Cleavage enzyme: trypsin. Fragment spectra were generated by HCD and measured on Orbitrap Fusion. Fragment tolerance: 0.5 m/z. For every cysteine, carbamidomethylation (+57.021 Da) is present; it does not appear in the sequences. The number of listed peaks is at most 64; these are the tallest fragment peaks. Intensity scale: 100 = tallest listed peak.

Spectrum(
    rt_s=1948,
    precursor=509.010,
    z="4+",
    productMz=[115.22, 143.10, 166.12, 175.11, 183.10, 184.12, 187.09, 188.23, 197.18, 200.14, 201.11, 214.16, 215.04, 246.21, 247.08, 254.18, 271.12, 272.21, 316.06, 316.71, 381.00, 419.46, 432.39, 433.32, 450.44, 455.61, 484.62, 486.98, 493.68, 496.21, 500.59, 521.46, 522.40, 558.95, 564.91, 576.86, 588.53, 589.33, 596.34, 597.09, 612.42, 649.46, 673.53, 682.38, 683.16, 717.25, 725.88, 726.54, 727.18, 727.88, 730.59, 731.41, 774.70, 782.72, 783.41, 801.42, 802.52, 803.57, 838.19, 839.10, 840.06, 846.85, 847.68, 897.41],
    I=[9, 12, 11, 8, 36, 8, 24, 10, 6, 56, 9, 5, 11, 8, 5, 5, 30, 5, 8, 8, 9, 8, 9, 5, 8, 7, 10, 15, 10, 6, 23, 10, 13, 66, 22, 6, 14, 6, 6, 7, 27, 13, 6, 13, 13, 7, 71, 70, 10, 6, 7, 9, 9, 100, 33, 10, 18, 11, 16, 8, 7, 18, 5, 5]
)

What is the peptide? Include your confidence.
AQAAQISGDRDAAEQAFKR [0.99]

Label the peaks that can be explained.
175.11	y1
450.44	y3
521.46	y4
649.46	y5
596.34	y10 2+
682.38	y12 2+
725.88	y13 2+
782.72	y14 2+
846.85	y15 2+
564.91	y15 3+
588.53	y16 3+
200.14	b2
271.12	b3
432.39	y3-H2O
673.53	y12-H2O 2+
183.10	b2-NH3
254.18	b3-NH3
783.41	b16-H2O 2+

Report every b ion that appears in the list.
b2 and b3.